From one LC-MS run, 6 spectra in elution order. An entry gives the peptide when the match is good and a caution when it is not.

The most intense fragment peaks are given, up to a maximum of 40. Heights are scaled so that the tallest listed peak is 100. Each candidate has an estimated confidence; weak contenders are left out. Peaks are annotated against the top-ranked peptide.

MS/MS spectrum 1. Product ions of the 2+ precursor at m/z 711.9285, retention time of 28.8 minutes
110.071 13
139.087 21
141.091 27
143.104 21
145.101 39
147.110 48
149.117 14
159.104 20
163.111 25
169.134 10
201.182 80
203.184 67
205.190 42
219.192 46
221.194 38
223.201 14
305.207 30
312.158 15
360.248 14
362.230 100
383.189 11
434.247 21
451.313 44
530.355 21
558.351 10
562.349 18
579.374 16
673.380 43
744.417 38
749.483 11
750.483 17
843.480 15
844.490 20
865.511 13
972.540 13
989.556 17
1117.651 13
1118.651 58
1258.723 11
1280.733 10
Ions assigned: {"451.313": "y1", "579.374": "y2", "749.483": "y4", "362.230": "b1", "558.351": "b3", "673.380": "b4", "744.417": "b5", "843.480": "b6", "562.349": "y2-NH3", "530.355": "a3", "383.189": "int(PVDA)", "750.483": "y4 iso1", "844.490": "b6 iso1"}
Possible identities:
  [iTRAQ8plex]-GPVDAVQK[iTRAQ8plex] selected as M+1: 0.99
PTMs: an iTRAQ 8-plex tag on the N-terminus and an iTRAQ 8-plex tag on K8
Measured neutral mass: 1421.842 Da (M+1 peak)

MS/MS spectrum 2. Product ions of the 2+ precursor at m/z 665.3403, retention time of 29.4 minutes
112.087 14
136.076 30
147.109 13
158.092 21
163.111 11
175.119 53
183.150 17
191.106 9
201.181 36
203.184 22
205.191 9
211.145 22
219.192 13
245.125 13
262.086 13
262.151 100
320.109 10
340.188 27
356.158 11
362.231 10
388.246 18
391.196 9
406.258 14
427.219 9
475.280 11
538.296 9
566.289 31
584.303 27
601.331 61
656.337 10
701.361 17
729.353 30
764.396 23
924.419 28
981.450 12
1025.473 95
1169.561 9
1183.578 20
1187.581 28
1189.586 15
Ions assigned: {"175.119": "y1", "262.151": "y2", "391.196": "y3", "601.331": "y5", "764.396": "y6", "924.419": "y7", "406.258": "b1", "566.289": "b2", "729.353": "b3", "158.092": "y1-NH3", "245.125": "y2-NH3", "584.303": "y5-NH3", "538.296": "a2", "701.361": "a3", "656.337": "parent-H2O^2", "183.150": "int(PL-CO)", "211.145": "int(PL)", "340.188": "int(PLE)", "427.219": "int(PLES)", "112.087": "immonium R-NH3", "136.076": "immonium Y"}
Possible identities:
  [iTRAQ8plex]-TC[Carbamidomethyl]YPLESR: 0.99
PTMs: an iTRAQ 8-plex tag on the N-terminus and carbamidomethylation on C2
Measured neutral mass: 1328.666 Da

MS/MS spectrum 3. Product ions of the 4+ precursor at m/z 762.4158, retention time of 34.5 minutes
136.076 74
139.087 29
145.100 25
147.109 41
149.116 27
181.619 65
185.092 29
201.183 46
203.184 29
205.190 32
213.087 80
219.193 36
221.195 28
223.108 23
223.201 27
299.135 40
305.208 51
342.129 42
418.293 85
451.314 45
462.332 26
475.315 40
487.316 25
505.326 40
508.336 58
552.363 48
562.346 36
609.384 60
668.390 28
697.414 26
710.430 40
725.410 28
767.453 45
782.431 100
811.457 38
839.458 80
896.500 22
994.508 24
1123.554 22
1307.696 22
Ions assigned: {"451.314": "y1", "552.363": "y2", "710.430": "y4", "896.500": "y5", "1307.696": "y9", "418.293": "b1", "505.326": "b2", "668.390": "b3", "782.431": "b4", "994.508": "b6", "1123.554": "b7", "487.316": "b2-H2O", "299.135": "int(PSN)", "342.129": "int(PDE)", "136.076": "immonium Y"}
Possible identities:
  [iTRAQ8plex]-ISYNPDEPSK[iTRAQ8plex]PSNIE[Carbamidomethyl]SATK[iTRAQ8plex]: 0.65
Measured neutral mass: 3045.634 Da

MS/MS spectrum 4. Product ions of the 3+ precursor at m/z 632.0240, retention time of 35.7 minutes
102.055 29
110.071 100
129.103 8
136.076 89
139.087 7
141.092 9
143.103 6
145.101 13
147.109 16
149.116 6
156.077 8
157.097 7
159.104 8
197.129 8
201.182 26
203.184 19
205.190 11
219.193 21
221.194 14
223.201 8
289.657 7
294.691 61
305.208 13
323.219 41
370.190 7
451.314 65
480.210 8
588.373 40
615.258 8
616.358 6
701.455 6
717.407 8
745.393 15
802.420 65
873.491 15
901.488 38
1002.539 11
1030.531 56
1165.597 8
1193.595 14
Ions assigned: {"451.314": "y1", "588.373": "y2", "294.691": "y2^2", "701.455": "y3", "616.358": "b3", "745.393": "b4", "802.420": "b5", "901.488": "b6", "1030.531": "b7", "1193.595": "b8", "717.407": "a4", "873.491": "a6", "1002.539": "a7", "1165.597": "a8", "129.103": "int(GV-CO)", "157.097": "int(GV)", "102.055": "immonium E", "110.071": "immonium H", "136.076": "immonium Y"}
Possible identities:
  [iTRAQ8plex]-Q[Ammonia-loss]ISEGVEYIHK[iTRAQ8plex]: 0.70
Measured neutral mass: 1893.050 Da

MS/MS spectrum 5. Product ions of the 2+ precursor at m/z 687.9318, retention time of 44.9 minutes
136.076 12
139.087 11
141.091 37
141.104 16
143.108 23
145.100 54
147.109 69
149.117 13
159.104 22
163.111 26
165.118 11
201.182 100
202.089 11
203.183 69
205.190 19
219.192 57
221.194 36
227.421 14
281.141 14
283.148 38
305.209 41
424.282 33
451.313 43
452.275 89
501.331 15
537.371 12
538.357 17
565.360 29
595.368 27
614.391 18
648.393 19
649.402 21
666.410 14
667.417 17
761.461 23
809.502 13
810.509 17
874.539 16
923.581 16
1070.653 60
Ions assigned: {"451.313": "y1", "538.357": "y2", "595.368": "y3", "809.502": "y5", "452.275": "b1", "565.360": "b2", "666.410": "b3", "648.393": "b3-H2O", "424.282": "a1", "537.371": "a2", "305.209": "whole tag", "649.402": "b3-H2O iso1", "667.417": "b3 iso1", "810.509": "y5 iso1"}
Possible identities:
  [iTRAQ8plex]-FLTLGSK[iTRAQ8plex] selected as M+1: 0.98
PTMs: an iTRAQ 8-plex tag on the N-terminus and an iTRAQ 8-plex tag on K7
Measured neutral mass: 1373.849 Da (M+1 peak)

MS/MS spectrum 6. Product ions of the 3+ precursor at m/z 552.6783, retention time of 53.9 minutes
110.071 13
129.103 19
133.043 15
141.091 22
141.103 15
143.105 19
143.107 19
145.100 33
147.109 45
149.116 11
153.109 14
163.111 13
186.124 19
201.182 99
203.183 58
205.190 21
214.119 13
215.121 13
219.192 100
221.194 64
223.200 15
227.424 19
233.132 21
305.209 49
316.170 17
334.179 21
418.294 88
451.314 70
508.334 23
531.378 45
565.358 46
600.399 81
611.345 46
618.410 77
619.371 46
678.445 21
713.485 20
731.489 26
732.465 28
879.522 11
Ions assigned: {"451.314": "y1", "611.345": "y2", "418.294": "b1", "531.378": "b2", "618.410": "b3", "731.489": "b4", "600.399": "b3-H2O", "713.485": "b4-H2O", "133.043": "immonium C(cam)", "305.209": "whole tag"}
Possible identities:
  [iTRAQ8plex]-LLSIVNVC[Carbamidomethyl]K[iTRAQ8plex] selected as M+2: 0.99
PTMs: an iTRAQ 8-plex tag on the N-terminus, carbamidomethylation on C8 and an iTRAQ 8-plex tag on K9
Measured neutral mass: 1655.013 Da (M+2 peak)

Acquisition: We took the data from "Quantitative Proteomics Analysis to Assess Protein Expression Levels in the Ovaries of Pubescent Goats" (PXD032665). The sample under study is from Capra hircus. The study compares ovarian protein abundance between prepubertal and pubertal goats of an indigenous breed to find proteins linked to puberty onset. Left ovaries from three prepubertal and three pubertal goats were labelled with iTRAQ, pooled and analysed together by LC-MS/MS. Conditions of this sample: strain: Anhui white goat; material: ovary; itraq mix: prepubertal and pubertal ovaries. Proteins were cut into peptides with trypsin. The instrument used was Q Exactive HF.